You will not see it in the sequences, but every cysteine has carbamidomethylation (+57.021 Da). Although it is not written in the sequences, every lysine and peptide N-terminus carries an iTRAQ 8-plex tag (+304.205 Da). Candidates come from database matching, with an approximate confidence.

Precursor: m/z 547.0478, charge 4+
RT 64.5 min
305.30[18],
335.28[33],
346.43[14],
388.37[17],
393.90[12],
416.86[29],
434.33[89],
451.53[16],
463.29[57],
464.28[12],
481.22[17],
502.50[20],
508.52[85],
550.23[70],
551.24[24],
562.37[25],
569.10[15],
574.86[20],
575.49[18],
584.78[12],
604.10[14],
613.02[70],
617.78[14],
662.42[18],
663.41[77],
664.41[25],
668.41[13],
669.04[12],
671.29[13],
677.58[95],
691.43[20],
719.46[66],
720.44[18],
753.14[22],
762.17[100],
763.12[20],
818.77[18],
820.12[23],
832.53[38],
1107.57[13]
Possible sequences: {"EIDGLEEKLSQCR": "99%"}
Formula: C78[13C]14H157N25[15N]2O31S
Calculated mass: 2184.1670 Da
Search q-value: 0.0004
Source protein: Coiled-coil domain-containing protein 167 (Ccdc167, A0ABK0M027)
Precursor neutral mass: 2184.162 Da
Stretches of unproven order: E7-K8, C12-R13
Peak assignments: 762.17 is b8 2+, 677.58 is y8 2+, 434.33 is b1, 663.41 is y5, 550.23 is y4, 613.02 is y7 2+, 719.46 is b4, 463.29 is y3, 832.53 is b5, 335.28 is y2, 416.86 is b5 2+, 664.41 is y5 13C, 551.24 is y4 13C, 820.12 is y11 2+, 753.14 is b8-H2O 2+, 691.43 is a4, 720.44 is b4 13C, 818.77 is b9 2+, 662.42 is b3, 481.22 is b6 2+, 604.10 is y7-H2O 2+, 668.41 is y8-H2O 2+, 584.78 is y12 3+, 464.28 is y3 13C

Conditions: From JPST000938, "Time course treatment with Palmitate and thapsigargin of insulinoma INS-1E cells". Sampled organism(s): Rattus rattus. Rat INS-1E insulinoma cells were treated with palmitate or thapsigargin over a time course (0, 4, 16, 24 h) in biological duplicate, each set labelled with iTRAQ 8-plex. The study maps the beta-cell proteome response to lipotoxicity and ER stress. The sample: material: INS-1E insulinoma cells; strain: INS-1E. Protein digestion was performed with trypsin. Instrument: LTQ Orbitrap Velos; fragmentation: CID. Expect fragment mass errors of up to 0.5 m/z.